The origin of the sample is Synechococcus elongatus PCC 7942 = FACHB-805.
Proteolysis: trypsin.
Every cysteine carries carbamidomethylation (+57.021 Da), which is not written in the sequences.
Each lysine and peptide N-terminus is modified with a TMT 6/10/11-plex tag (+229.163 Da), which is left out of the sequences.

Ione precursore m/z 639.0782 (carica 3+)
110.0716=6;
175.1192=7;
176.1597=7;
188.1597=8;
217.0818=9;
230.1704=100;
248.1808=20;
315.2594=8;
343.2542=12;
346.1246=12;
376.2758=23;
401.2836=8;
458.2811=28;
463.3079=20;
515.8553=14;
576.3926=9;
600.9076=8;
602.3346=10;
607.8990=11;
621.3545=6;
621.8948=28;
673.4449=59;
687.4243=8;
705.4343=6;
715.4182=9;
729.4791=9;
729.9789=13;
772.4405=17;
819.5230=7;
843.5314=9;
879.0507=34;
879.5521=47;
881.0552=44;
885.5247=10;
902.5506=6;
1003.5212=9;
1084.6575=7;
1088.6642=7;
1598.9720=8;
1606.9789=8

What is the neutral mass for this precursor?
M = (m/z − 1.00728) × 3 = 1914.213 Da.

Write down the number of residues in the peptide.
Peptide length = 12 residues.

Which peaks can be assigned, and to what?
376.28: y1+, 463.31: y2+, 576.39: y3+, 673.44: y4+, 515.86: y5++, 600.91: y7++, 729.48: y10++, 343.25: b1+, 458.28: b2+, 602.33: b4+, 715.42: b5+, 772.44: b6+, 885.52: b7+, 621.89: b8++, 315.26: a1+, 687.42: a5+, 230.17: tag ion, 729.98: y10++ M+1

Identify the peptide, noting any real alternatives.
LDSGIGIKPISK
Assignment confidence: very strong
Other possibilities: n/a

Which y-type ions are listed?
y1, y2, y3, y4, y5, y7 and y10.

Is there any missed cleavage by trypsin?
None were missed.

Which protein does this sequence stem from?
Isocitrate dehydrogenase [NADP] (Synpcc7942_1719, Q31MH0), residues 197 to 208; it is shared, with other genes numbering 1.

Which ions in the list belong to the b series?
b1, b2, b4, b5, b6, b7 and b8.